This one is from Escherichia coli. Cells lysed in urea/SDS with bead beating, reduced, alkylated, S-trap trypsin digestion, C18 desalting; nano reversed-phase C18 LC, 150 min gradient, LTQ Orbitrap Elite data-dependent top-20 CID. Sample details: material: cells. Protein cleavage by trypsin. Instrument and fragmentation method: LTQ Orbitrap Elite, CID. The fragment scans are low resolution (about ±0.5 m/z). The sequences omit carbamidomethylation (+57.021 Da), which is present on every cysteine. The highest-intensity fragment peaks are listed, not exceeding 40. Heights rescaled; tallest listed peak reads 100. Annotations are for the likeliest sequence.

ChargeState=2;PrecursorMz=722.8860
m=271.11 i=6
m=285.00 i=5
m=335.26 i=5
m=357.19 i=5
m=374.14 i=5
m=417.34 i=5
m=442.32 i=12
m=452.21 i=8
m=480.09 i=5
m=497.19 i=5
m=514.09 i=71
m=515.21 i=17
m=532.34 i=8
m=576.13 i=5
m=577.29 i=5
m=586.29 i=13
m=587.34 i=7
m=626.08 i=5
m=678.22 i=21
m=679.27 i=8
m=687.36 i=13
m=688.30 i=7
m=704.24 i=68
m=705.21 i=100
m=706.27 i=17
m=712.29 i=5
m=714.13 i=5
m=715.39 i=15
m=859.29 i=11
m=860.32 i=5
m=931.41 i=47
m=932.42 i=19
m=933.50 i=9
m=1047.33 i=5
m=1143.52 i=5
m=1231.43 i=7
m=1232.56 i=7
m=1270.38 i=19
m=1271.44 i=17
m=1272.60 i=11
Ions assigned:
374.14,y3+
586.29,y5+
715.39,y6+
931.41,y8+
1231.43,y11+
271.11,b3+
514.09,b5+
859.29,b8+
357.19,y3-NH3+
497.19,b5-NH3+
712.29,b7-H2O+
515.21,b5+ M+1
587.34,y5+ M+1
860.32,b8+ M+1
932.42,y8+ M+1
1232.56,y11+ M+1
ID: GRGQDSEEVIAKR
Assignment confidence: confident, 99%
Modified residues: none; Mass error: +10.0 ppm; Matched intensity: 40%; Backbone bonds with an ion: 6 of 12; Species: Escherichia coli; Measured neutral mass: 1443.757 Da; Order not fixed by the main ion series: G1-R2, Q4-D5, S6-E7, V9-I10, A11-R13